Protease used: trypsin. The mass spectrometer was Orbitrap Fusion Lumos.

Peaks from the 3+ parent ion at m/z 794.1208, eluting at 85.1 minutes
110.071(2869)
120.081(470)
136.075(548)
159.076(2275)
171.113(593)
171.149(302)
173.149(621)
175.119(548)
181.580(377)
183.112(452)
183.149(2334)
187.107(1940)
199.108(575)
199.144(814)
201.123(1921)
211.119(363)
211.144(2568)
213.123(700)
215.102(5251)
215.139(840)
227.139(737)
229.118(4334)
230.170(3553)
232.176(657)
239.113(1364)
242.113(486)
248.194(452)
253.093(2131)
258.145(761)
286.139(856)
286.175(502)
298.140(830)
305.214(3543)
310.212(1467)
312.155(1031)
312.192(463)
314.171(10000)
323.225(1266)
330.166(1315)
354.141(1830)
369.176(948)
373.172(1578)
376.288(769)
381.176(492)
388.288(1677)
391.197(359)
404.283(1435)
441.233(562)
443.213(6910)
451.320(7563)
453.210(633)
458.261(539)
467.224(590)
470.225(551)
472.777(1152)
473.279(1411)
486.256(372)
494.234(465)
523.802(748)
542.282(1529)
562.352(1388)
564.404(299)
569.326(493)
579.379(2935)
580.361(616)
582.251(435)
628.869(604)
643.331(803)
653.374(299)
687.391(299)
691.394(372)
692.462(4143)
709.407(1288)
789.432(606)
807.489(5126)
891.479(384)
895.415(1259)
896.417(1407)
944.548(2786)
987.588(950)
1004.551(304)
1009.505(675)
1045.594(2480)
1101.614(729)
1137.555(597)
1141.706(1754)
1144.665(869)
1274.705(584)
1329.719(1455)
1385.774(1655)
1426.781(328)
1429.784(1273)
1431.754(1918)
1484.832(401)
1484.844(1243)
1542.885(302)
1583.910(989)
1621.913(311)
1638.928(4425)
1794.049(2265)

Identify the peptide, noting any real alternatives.
1. SAVDLTPIVVEDK[+304.2071]EEK[+304.2071]	99%

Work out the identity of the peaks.
y1 = 451.320, y2 = 580.361, y3 = 709.407, y4 = 1141.706, y5++ = 628.869, y6 = 1385.774, y7 = 1484.844, y8 = 1583.910, y10 = 1794.049, b2 = 159.076, b3 = 258.145, b4 = 373.172, b5 = 486.256, y2-H2O = 562.352, y3-H2O = 691.394, a5 = 458.261, intact tag = 305.214